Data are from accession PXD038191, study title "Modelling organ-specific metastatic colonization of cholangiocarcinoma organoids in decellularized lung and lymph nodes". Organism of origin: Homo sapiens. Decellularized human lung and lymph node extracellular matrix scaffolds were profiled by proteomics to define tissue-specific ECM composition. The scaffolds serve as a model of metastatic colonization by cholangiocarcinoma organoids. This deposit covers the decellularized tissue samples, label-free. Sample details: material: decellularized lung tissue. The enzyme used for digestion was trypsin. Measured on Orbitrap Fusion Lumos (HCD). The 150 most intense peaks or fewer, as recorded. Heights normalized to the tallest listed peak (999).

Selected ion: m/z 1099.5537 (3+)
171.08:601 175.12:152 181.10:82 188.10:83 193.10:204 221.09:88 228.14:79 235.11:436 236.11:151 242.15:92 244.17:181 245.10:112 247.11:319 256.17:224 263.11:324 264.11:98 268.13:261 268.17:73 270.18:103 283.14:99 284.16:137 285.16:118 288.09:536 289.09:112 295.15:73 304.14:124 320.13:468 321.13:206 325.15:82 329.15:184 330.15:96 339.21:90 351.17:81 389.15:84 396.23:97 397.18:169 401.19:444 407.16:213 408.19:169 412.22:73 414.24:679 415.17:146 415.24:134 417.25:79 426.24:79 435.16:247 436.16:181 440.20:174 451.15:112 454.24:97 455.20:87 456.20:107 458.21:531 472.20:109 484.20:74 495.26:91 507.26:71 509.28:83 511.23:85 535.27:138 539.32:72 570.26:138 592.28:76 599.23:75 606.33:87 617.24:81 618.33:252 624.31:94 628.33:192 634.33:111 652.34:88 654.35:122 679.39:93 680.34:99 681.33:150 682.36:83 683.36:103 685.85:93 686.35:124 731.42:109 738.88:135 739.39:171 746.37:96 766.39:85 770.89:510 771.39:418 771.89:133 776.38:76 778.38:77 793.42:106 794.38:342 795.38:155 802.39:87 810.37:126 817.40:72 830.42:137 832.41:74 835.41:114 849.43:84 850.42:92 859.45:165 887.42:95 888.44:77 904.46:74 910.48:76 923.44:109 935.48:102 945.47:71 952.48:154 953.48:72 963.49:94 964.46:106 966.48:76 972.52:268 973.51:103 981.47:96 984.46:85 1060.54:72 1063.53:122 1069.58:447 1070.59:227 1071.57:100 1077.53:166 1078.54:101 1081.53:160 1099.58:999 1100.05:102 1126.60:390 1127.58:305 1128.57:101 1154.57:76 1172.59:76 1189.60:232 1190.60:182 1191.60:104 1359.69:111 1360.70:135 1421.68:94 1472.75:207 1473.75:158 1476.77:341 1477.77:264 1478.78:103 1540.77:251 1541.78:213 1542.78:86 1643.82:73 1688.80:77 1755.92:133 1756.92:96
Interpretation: TKDPDVRLGLNQHYPSFKPPPFQYHHR, carrying a sodium ion in place of a proton (+21.982 Da) at an undetermined site
How sure: doubtful
Other contenders: none close
Measured neutral mass: 3295.639 Da
Identified fragments:
175.12,y1
295.15,y2-17
680.34,b12^2
770.89,y12^2
771.39,y12^2 iso1
771.89,y12^2 iso2
830.42,b14^2
887.42,y6
984.46,y7
1081.53,y8
1359.69,b12
1360.70,b12 iso1
1476.77,y24^2
1540.77,y12
1541.78,y12 iso1
1542.78,y12 iso2